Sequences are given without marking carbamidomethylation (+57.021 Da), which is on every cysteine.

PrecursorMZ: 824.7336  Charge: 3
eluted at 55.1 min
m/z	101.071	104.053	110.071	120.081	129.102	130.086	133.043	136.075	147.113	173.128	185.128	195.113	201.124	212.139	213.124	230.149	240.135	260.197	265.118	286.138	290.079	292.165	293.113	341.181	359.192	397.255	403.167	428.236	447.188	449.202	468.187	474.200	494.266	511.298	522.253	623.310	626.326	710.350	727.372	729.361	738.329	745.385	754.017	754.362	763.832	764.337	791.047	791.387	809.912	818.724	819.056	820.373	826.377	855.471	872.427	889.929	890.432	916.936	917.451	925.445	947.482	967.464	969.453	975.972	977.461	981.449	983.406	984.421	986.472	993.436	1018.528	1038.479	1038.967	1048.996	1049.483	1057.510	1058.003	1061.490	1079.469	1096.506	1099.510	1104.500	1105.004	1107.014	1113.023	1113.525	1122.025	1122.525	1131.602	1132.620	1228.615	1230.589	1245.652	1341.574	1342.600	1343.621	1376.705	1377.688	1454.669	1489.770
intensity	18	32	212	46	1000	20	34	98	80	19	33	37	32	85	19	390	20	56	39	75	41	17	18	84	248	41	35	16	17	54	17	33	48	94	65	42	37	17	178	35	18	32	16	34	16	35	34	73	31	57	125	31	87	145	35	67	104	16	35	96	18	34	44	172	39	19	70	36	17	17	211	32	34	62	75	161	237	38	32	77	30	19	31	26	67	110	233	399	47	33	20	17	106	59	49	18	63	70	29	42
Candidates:
1) TKEYTACELMNIYKTDNHLK - 99%
Monoisotopic mass: 2471.1825 Da; Precursor mass error: -1.4 ppm; Intensity explained: 83%; Backbone bonds with an ion: 19 of 19; From protein: Phenylalanine--tRNA ligase beta subunit (FARSB, Q9NSD9); Residues: 189-208; Observed mass: 2471.179 Da; Order taken from the database: none
Fragment matches:
immonium M: 104.053
immonium H: 110.071
y1-H2O: 129.102
y1-NH3: 130.086
immonium C(cam): 133.043
immonium Y: 136.075
y1: 147.113
b2-H2O: 212.139
b2-NH3: 213.124
b2: 230.149
y2: 260.197
int YT: 265.118
int CE: 290.079
int YK: 292.165
int EY: 293.113
b3-H2O: 341.181
b3: 359.192
y3: 397.255
int CEL: 403.167
y7²⁺: 428.236
int ACEL: 474.200
y4-NH3: 494.266
y4: 511.298
b4: 522.253
b5: 623.310
y5: 626.326
y6-NH3: 710.350
y6: 727.372
y12²⁺: 745.385
y19³⁺: 791.047
y19³⁺+i: 791.387
y13²⁺: 809.912
precursor-H2O³⁺: 818.724
precursor-NH3³⁺: 819.056
y7: 855.471
y14²⁺: 889.929
y14²⁺+i: 890.432
y15-NH3²⁺: 916.936
y15²⁺: 925.445
y16-NH3²⁺: 967.464
y16²⁺: 975.972
b16²⁺: 981.449
b8: 983.406
y8: 1018.528
b17²⁺: 1038.479
y17-NH3²⁺: 1048.996
y17²⁺: 1057.510
y17²⁺+i: 1058.003
b9-NH3: 1079.469
b9: 1096.506
b18²⁺: 1107.014
y18-H2O²⁺: 1113.023
y18-NH3²⁺: 1113.525
y18²⁺: 1122.025
y18²⁺+i: 1122.525
y9: 1131.602
y10-NH3: 1228.615
y10: 1245.652
b11: 1341.574
y11: 1376.705
b12: 1454.669
y12: 1489.770

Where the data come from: The sample comes from Homo sapiens. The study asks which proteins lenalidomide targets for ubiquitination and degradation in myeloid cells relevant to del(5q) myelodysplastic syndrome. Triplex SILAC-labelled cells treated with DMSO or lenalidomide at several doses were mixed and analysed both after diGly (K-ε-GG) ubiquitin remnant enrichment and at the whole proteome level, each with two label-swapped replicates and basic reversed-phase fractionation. Sample details: extract: whole proteome; method: triplex SILAC (light/medium/heavy), basic reversed-phase fractionation, Q Exactive; silac mix: light lenalidomide 1 uM, medium lenalidomide 10 uM, heavy DMSO; fraction: 10. Enzyme used for proteolysis: trypsin. The experiment used HCD for fragmentation.